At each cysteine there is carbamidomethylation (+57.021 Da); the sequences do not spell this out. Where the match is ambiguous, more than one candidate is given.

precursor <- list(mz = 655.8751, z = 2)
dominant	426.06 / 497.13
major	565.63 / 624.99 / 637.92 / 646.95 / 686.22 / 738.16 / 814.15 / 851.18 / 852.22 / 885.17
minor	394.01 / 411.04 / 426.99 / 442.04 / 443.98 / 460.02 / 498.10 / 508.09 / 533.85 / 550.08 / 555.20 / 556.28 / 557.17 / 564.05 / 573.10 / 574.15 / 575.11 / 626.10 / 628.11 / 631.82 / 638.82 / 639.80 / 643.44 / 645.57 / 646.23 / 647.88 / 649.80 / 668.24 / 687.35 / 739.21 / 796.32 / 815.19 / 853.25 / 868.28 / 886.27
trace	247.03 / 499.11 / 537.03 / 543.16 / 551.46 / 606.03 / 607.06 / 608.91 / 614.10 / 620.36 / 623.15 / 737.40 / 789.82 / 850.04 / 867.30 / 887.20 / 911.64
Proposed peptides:
1. GSTTILLQAPGPR - fairly high, 90%
Modifications: none; Calculated mass: 1309.7354 Da; Precursor mass error: +0.2 ppm; Cleavages seen: 5 of 12; Measured neutral mass: 1309.736 Da
Annotated peaks: y4 = 426.06, y5 = 497.13, y6 = 624.99, y7 = 738.16, y8 = 851.18, b5 = 460.02, b6 = 573.10, b7 = 686.22, b8 = 814.15, b9 = 885.17, b5-H2O = 442.04, b9-H2O = 867.30, b9-NH3 = 868.28, prec-H2O 2+ = 646.95, y4 isotope = 426.99, y5 isotope = 498.10, y6 isotope = 626.10, b7 isotope = 687.35, y7 isotope = 739.21, b8 isotope = 815.19, b9 isotope = 886.27

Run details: Cleaved with trypsin. Ion dissociation was performed by CID. Fragment masses are of low resolution, good to about 0.5 m/z.